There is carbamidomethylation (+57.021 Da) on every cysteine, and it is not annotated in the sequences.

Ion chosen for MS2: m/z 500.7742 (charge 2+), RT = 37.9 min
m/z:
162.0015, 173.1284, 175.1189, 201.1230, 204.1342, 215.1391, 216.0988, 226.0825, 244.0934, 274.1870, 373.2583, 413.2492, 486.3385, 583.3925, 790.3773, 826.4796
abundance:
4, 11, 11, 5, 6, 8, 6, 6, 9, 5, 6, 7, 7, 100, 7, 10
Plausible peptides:
#1 SSNEPIVVR, probability 99%
Formula: C42H73N13O15
Intensity explained: 76%
Protein match: PLD phosphodiesterase domain-containing protein (THAPS_7024, B5YN52)
Observed mass: 999.534 Da
Explained peaks: [(175.1189, "y1"), (216.0988, "internal NE-CO"), (226.0825, "internal NE-H2O"), (244.0934, "internal NE"), (274.1870, "y2"), (373.2583, "y3"), (486.3385, "y4"), (583.3925, "y5"), (826.4796, "y7")]

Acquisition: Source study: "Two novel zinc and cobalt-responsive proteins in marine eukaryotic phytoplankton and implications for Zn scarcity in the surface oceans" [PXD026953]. The digest was prepared with trypsin. Instrument: Q Exactive.